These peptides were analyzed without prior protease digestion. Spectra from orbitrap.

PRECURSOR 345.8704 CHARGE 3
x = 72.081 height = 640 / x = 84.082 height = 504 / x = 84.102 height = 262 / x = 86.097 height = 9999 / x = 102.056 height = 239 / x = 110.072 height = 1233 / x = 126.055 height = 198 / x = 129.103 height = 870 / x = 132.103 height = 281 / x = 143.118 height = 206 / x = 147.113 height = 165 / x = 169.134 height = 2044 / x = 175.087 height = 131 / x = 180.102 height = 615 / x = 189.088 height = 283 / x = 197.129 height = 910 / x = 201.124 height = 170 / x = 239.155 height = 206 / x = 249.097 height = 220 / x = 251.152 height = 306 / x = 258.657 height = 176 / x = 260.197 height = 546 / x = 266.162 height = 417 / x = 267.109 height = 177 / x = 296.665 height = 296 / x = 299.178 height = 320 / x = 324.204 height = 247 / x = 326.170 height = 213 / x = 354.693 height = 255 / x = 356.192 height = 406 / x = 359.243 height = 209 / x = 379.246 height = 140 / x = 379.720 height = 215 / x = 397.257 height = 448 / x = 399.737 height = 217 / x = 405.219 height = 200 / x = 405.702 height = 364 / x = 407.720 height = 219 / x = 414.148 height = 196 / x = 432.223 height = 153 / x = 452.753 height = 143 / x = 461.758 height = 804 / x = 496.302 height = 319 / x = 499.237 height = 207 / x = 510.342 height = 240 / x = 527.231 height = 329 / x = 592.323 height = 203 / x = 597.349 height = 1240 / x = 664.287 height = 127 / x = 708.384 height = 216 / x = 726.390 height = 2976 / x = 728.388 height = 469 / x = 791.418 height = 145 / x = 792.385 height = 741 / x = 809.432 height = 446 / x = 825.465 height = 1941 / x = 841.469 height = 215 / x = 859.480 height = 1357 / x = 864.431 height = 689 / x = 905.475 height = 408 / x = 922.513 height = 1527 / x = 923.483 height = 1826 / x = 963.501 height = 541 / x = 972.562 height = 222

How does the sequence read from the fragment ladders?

Neutral precursor mass: 1034.589 Da, from m/z 345.8704 at charge 3+.

Stepping through the y ions from the C-terminus, beginning from water plus a proton (19.018):
y1 132.103: +113.085 = L/I
y3 359.243: +227.140 = a gap consistent with A + R, or L/I + N, or Q + V
y4 496.302: +137.059 = H
y5 597.349: +101.047 = T
y6 726.390: +129.041 = E
y7 825.465: +99.075 = V
y8 922.513: +97.048 = P
Delta mass, final y ion to intact peptide (MH+): 113.08 = L/I

The steps fix LPVETH<gap 227.140>L, where a mass stands for residues that they leave open. I and L are not distinguished.

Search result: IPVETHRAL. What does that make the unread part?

- RA: calculated 227.138, observed 227.140
Calculated mass 1034.587 Da; observed 1034.589 Da.

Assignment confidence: 0.99
Identified fragments:
132.103	y1
359.243	y3
496.302	y4
597.349	y5
299.178	y5^2+
726.390	y6
825.465	y7
922.513	y8
461.758	y8^2+
452.753	b8^2+
708.384	y6-18
354.693	y6-18^2+
905.475	y8-17
169.134	int. PV-28
197.129	int. PV
326.170	int. PVE
72.081	Imm-V
86.097	Imm-L/I
102.056	Imm-E
110.072	Imm-H
Probably co-isolated: LM(ox)EHIHKL/3 at m/z 346.19, with y2 260.197, y3 397.257, y4 510.342, b4 527.231, y7 923.483